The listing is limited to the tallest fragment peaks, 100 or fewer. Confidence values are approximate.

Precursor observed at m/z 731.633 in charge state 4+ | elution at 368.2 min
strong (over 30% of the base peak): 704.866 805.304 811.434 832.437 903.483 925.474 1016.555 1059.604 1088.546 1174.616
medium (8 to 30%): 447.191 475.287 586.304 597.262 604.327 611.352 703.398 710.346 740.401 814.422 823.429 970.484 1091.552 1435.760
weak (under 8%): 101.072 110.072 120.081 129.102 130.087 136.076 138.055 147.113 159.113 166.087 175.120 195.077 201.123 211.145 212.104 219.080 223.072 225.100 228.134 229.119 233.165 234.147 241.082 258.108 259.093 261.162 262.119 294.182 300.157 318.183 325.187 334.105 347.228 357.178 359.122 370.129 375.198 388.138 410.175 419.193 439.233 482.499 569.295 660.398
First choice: VSPNINFLISHTVGDIQYNAEGFLFK
Conf.: 90%
Modified residues: none; Theoretical neutral mass: 2922.4916 Da; Cleavages seen: 7 of 25; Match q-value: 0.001; Protein's organism: Toxoplasma gondii; Observed mass: 2922.503 Da; Stretches of unproven order: V1-Q17, G22-L24
Marked peaks:
1088.546,y9
925.474,y8
811.434,y7
740.401,y6
611.352,y5
586.304,int(PNINF)
136.076,immonium Y
294.182,y2
120.081,immonium F
439.233,int(PNIN)
325.187,int(PNI)
258.108,int(AEG)
357.178,int(DIQ)
318.183,int(GFL)
147.113,y1
129.102,y1-H2O
159.113,a2
130.087,y1-NH3
110.072,immonium H
101.072,immonium Q
Probable second peptide in the scan: AM[Oxidation]DLDQDVLSALAEVEQLSK, 3+, precursor 731.03. Ions: b2 219.080, y2 234.147, b3 334.105, y3 347.228, b4 447.191, y4 475.287, y6 703.398, b7 805.304, y7 832.437, y8 903.483

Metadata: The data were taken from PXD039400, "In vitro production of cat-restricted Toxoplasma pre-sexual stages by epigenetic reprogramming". The study's record names Homo sapiens and Toxoplasma gondii RH. Sample conditions: strain: RH AP2XII-1 mAID / AP2XI-2 mAID; material: infected human foreskin fibroblast cells; genotype: AP2XII-1 and AP2XI-2 conditional double knockdown (auxin-inducible degron); treatment: indole-3-acetic acid (AP2 depletion); time: 48 h; medium: DMEM with 10% fetal bovine serum. The digesting enzyme was trypsin. Instrument = Q Exactive HF.